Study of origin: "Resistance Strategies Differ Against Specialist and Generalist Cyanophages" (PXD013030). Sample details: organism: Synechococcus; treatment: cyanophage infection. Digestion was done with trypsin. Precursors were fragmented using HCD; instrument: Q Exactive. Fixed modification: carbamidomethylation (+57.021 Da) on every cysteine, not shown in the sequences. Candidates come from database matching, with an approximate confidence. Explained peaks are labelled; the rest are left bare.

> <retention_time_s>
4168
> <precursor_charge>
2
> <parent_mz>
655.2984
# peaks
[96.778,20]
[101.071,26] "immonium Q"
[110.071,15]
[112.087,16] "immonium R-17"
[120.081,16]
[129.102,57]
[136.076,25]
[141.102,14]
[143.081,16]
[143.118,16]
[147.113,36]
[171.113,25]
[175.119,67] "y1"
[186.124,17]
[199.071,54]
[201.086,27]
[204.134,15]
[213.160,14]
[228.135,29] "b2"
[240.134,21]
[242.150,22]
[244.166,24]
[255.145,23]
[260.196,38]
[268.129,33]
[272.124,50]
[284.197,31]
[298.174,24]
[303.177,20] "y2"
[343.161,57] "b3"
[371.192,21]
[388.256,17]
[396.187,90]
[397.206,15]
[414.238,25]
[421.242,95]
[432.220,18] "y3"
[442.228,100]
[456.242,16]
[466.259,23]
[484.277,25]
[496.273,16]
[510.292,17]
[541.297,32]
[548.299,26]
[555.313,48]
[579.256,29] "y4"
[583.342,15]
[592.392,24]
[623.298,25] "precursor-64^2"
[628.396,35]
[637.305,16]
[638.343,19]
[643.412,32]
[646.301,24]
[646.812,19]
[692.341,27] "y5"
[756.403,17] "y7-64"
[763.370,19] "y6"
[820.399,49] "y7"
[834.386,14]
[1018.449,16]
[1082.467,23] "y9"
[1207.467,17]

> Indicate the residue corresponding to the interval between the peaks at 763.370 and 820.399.
For a gap of 57.029, the match is glycine (G), with residue mass 57.021.

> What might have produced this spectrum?
LNDM[Oxidation]GALM[Oxidation]EQR - 99%

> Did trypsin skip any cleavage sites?
No, none.

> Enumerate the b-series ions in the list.
b2 and b3.

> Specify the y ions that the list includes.
y1, y2, y3, y4, y5, y6, y7 and y9.